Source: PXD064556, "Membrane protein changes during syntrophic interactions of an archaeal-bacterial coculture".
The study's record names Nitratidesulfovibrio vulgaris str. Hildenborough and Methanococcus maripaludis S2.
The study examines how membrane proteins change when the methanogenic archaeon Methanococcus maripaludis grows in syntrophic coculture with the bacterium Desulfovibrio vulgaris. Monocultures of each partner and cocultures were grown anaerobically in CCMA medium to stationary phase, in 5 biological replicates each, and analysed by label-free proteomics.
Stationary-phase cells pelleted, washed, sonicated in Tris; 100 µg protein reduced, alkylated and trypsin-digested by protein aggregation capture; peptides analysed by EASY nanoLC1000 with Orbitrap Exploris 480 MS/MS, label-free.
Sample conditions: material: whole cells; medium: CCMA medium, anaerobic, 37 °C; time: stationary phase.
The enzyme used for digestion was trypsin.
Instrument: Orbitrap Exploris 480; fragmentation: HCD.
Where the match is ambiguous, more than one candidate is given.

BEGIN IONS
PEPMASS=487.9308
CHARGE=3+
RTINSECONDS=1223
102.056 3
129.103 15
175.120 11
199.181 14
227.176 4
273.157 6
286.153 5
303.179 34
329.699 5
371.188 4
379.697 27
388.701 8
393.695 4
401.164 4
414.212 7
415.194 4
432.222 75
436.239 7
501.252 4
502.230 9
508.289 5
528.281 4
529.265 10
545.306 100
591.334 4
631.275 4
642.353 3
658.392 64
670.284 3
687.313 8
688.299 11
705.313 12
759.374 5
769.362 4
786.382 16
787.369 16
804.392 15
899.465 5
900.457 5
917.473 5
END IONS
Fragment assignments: 175.120 (y(1) +R) | 303.179 (y(2) +Q) | 432.222 (y(3) +E) | 545.306 (y(4) +I) | 273.157 (y(4)^2) | 658.392 (y(5) +L) | 329.699 (y(5)^2) | 804.392 (b(7)) | 917.473 (b(8) +L) | 286.153 (y(2)-17) | 414.212 (y(3)-18) | 415.194 (y(3)-17) | 528.281 (y(4)-17) | 501.252 (b(4)-18) | 502.230 (b(4)-17) | 631.275 (b(5)-17) | 687.313 (b(6)-18) | 688.299 (b(6)-17) | 786.382 (b(7)-18) | 787.369 (b(7)-17) | 393.695 (b(7)-18^2) | 899.465 (b(8)-18) | 900.457 (b(8)-17) | 199.181 (int(LI-28)) | 227.176 (int(LI)) | 102.056 (Imm-E)
Likeliest peptide: QFKDEGVLIEQR
Assignment confidence: almost certain
Modifications: none; Calculated mass: 1460.7623 Da; Error: +5.6 ppm; Matched intensity: 79%; Cleavages seen: 5 of 11; Protein match: biotin carboxylase (DVU_2226, Q729X1); Position in protein: 206-217; Taxon: Nitratidesulfovibrio vulgaris; Order taken from the database: Q1-V7